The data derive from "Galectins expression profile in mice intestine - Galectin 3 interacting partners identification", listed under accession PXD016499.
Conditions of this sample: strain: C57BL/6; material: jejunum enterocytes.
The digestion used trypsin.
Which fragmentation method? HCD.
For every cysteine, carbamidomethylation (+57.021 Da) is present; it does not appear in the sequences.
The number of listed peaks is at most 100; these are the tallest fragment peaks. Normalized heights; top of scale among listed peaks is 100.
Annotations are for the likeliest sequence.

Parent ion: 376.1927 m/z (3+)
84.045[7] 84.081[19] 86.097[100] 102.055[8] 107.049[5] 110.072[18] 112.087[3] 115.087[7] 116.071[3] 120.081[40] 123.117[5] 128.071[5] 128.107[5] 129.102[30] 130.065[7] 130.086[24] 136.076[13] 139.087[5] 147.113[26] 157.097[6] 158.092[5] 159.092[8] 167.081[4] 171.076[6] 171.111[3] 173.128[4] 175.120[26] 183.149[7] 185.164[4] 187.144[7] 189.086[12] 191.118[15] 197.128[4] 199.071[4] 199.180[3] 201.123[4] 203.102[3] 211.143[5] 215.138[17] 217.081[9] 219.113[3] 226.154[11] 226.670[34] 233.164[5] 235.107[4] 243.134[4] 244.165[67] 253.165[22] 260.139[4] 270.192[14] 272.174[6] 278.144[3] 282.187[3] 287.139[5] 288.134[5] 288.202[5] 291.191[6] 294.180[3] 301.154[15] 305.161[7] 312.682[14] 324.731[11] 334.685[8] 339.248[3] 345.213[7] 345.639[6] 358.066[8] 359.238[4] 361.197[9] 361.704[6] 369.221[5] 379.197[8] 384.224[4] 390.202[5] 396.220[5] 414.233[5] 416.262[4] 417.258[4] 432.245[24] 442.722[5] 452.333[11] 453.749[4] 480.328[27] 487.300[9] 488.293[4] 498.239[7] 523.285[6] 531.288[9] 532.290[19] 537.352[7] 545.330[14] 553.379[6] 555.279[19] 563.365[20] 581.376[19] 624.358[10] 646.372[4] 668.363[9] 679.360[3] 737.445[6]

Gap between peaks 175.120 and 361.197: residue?
Peak-to-peak difference 186.077; matches tryptophan (W), residue mass 186.079.

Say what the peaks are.
175.120 y_1, 361.197 y_2, 555.279 y_4, 278.144 y_4++, 668.363 y_5, 334.685 y_5++, 442.722 y_7++, 243.134 b_2, 158.092 y_1-NH3, 390.202 y_6-H2O++, 498.239 y_8-H2O++, 215.138 a_2, 84.045 imm E-H2O, 86.097 imm L/I, 102.055 imm E, 110.072 imm H, 112.087 imm R-NH3, 159.092 imm W

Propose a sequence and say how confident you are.
LESELGHWR - secure, 98%

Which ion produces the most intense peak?
m/z 86.097: imm L/I, the immonium ion of leucine or isoleucine.

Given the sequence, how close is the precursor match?
Calc. m/z 376.1928, error -0.4 ppm.

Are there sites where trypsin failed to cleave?
Zero missed sites.

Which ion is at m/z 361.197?
m/z 361.197 is labelled y_2, which refers to the last 2 residues (WR), charge 1+.